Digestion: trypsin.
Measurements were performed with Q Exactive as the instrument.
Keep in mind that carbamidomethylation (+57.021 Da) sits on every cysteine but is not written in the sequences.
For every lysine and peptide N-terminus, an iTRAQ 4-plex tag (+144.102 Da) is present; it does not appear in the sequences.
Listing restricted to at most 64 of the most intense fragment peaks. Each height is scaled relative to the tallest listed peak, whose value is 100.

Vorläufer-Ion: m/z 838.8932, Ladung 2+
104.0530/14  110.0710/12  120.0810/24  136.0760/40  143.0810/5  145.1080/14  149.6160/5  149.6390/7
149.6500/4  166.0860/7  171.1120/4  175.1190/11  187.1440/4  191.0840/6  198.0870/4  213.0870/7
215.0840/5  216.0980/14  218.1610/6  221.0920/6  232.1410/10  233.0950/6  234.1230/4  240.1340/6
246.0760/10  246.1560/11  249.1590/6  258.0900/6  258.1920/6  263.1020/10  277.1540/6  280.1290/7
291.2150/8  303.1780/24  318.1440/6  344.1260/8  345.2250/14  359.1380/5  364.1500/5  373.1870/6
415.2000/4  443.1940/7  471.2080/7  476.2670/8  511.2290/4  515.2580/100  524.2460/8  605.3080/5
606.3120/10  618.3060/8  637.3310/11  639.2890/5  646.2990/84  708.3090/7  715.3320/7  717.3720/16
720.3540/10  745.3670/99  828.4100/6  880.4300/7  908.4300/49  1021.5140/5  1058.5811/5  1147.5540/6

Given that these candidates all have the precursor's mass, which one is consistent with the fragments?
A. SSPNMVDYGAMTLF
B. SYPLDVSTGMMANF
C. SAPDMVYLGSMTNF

Best fit: C
Per candidate, the matched b and y ions number 2 for A, 3 for B and 9 for C.

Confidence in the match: 99%
Assigned peaks: 104.0530 -> imm. M | 120.0810 -> imm. F | 136.0760 -> imm. Y | 145.1080 -> intact tag | 166.0860 -> y1 | 171.1120 -> internal LG | 198.0870 -> internal TN-H2O | 213.0870 -> internal PD | 215.0840 -> internal MT-H2O | 216.0980 -> internal TN | 232.1410 -> b1 | 233.0950 -> internal MT | 249.1590 -> internal YL-CO | 263.1020 -> y2-NH3 | 277.1540 -> internal YL | 280.1290 -> y2 | 303.1780 -> b2 | 344.1260 -> internal PDM | 364.1500 -> y3-NH3 | 443.1940 -> internal PDMV | 515.2580 -> b4 | 618.3060 -> a5 | 646.2990 -> b5 | 717.3720 -> a6 | 745.3670 -> b6 | 880.4300 -> a7 | 908.4300 -> b7 | 1021.5140 -> b8 | 1147.5540 -> b10-H2O